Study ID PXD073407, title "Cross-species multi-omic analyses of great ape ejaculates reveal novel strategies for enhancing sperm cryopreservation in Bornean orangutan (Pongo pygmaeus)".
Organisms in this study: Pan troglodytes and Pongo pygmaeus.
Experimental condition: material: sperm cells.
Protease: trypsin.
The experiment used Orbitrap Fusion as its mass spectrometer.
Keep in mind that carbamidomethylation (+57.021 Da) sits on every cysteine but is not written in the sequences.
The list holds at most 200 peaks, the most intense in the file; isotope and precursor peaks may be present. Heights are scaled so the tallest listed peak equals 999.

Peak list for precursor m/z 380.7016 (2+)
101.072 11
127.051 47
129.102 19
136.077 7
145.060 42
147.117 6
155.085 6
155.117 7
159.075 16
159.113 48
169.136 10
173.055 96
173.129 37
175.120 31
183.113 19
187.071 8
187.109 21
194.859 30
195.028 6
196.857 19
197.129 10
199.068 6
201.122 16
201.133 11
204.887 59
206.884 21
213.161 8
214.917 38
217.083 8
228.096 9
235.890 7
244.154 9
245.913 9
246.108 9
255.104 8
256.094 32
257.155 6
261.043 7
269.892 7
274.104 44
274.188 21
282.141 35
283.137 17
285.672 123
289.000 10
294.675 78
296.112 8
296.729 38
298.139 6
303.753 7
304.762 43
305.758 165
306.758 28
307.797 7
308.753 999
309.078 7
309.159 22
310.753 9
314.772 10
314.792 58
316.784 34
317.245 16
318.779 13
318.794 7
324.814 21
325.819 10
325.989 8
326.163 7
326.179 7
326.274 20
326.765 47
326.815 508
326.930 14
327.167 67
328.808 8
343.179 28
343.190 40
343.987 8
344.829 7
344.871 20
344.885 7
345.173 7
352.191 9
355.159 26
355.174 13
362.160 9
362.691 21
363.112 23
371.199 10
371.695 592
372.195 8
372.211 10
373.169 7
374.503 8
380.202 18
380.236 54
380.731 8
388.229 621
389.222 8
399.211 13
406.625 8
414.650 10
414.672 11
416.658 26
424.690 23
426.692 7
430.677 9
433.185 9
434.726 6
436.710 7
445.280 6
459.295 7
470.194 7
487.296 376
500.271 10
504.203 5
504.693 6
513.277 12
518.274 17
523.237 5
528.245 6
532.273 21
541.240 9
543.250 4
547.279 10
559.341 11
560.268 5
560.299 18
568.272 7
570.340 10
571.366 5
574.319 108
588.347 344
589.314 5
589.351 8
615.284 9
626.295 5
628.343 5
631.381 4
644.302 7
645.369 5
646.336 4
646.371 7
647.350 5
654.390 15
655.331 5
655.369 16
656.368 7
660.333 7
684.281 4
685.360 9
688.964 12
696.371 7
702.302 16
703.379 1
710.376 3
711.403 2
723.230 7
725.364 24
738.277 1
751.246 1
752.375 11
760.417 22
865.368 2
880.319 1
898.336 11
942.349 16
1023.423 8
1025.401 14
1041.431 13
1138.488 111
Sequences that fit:
- GDTVNVR 90%
PTMs: none | Theoretical neutral mass: 759.3875 Da | Explained intensity: 41% | Residues the ladder does not order: none
Peak identities: 388.229 = y_3; 371.695 = parent-H2O²⁺; 487.296 = y_4; 588.347 = y_5; 285.672 = y_5-H2O²⁺; 173.055 = b_2; 294.675 = y_5²⁺; 274.104 = b_3; 145.060 = a_2; 343.190 = y_6-H2O²⁺; 173.129 = internal TV-CO; 256.094 = b_3-H2O; 175.120 = y_1; 355.159 = b_4-H2O; 274.188 = y_2; 183.113 = internal TV-H2O; 201.122 = internal TV; 371.199 = y_3-NH3; 570.340 = y_5-H2O; 246.108 = a_3; 352.191 = y_6²⁺; 685.360 = y_6-H2O; 244.154 = y_4²⁺; 372.195 = parent-H2O²⁺ 13C; 589.351 = y_5 13C; 217.083 = internal DT; 373.169 = b_4; 470.194 = b_5-NH3; 568.272 = b_6-H2O; 703.379 = y_6